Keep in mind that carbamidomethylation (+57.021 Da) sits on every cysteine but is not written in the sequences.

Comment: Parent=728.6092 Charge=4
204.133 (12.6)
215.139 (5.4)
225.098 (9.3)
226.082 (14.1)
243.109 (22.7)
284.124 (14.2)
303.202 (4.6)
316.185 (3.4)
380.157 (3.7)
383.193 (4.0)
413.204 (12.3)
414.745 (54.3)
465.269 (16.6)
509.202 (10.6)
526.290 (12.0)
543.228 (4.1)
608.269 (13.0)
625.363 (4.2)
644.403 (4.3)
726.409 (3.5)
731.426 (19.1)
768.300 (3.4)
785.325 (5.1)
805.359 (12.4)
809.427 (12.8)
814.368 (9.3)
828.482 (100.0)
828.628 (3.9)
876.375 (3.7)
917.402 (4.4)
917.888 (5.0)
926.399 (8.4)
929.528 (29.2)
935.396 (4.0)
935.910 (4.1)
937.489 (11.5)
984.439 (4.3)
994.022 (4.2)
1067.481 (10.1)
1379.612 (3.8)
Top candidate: QNPGEVCPAKWEEGGETLTPSLDLVGK (90%)
Elemental formula: C126H199N33O44S
Monoisotopic mass: 2910.4069 Da
Backbone bonds with an ion: 9 of 26
Protein match: Alkyl hydroperoxide reductase C (ahpC, P80239)
Protein positions: 160-186
Peak annotations: 828.482 [y8+], 414.745 [y8++], 929.528 [y9+], 243.109 [b2+], 731.426 [y7+], 465.269 [y9++], 284.124 [int. PGE], 226.082 [b2-NH3+], 608.269 [b6-NH3+], 204.133 [y2+], 413.204 [int. PSLD], 526.290 [int. PSLDL], 509.202 [b5-NH3+], 225.098 [b2-H2O+], 926.399 [b17-H2O++], 215.139 [int. TL], 785.325 [b7+], 303.202 [y3+], 644.403 [y6+], 935.396 [b17++], 383.193 [int. PGEV], 1379.612 [b12-NH3+], 380.157 [b4-NH3+], 876.375 [b16-NH3++], 768.300 [b7-NH3+], 316.185 [int. TLT]

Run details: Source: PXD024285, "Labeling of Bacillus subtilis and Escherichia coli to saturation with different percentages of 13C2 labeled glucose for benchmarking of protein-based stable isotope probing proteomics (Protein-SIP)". Species listed for the study: Escherichia coli and Bacillus subtilis subsp. subtilis 6051-HGW. Experimental condition: strain: ATCC 6051; material: cells; medium: Bacillus minimal medium with glucose; treatment: glucose-2-13C labeling; dose: 0% 13C2 glucose (natural abundance). The digest was prepared with trypsin. The measurements used Q Exactive Plus as the mass spectrometer and HCD for fragmentation.